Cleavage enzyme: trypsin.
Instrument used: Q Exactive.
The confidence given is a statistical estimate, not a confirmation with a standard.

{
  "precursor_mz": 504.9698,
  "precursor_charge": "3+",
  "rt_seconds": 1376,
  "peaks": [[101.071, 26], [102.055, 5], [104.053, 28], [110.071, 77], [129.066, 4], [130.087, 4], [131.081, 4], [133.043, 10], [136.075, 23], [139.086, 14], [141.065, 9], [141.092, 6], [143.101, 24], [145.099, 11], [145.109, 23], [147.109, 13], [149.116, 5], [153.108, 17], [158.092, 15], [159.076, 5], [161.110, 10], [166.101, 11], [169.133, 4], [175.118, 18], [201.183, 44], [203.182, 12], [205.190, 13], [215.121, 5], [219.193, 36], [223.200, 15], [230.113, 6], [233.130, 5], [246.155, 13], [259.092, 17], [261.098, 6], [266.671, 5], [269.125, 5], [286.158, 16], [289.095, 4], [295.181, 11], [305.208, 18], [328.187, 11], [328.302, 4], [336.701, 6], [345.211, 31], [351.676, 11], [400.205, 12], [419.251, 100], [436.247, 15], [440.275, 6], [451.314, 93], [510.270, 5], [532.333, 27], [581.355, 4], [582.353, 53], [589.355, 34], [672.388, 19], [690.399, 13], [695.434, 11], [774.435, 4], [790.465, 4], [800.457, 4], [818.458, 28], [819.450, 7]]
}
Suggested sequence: (+304.21)-NLGTQLMK(+304.21) (99%)
PTMs: an iTRAQ 8-plex tag on the N-terminus and an iTRAQ 8-plex tag on K8; Precursor error: -5.2 ppm; Share of listed intensity explained: 42%; Bonds covered: 7 of 7; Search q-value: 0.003; Source protein: Integrin beta (ITGB1, A0A344UYH3); Precursor neutral mass: 1511.888 Da
Labelled peaks:
- 419.251: b1
- 451.314: y1
- 582.353: y2
- 589.355: b3
- 104.053: imm M
- 818.458: b5
- 532.333: b2
- 101.071: imm Q
- 672.388: b4-H2O
- 305.208: whole tag
- 690.399: b4
- 695.434: y3
- 790.465: a5